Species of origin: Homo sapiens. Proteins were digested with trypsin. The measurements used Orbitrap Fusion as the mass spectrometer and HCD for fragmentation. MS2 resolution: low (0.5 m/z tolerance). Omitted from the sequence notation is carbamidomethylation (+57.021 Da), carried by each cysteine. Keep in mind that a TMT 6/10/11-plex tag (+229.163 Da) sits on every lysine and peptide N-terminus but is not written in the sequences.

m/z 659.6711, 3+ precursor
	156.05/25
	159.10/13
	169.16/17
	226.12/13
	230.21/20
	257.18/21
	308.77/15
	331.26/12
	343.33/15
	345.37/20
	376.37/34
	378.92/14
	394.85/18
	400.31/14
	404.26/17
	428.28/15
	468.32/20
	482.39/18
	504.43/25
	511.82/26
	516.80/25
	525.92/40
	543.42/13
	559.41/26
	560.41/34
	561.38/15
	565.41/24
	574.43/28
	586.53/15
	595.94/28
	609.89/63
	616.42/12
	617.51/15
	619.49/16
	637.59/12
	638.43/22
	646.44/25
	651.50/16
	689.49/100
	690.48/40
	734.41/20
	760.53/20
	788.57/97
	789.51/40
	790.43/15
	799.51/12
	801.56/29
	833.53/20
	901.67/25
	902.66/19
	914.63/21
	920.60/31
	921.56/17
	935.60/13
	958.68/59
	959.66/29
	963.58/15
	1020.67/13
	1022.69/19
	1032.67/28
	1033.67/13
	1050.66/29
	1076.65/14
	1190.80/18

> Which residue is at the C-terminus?
Histidine, written H.

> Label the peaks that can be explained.
y(2): 257.18
b(1): 343.33
b(2): 400.31
y(3): 404.26
b(3): 560.41
b(3) iso1: 561.38
y(11)-H2O^2: 586.53
y(5): 619.49
b(4): 689.49
b(4) iso1: 690.48
y(6): 734.41
a(5): 760.53
b(5): 788.57
y(7): 833.53
b(6): 901.67
b(6) iso1: 902.66
y(8): 920.60
y(8) iso1: 921.56
b(7): 958.68
b(7) iso1: 959.66
y(10): 1076.65

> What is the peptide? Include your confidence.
{"LGCEVLGVSVDSQFTH": "near certain"}

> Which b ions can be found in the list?
b1, b2, b3, b4, b5, b6 and b7.

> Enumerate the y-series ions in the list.
y2, y3, y5, y6, y7, y8 and y10.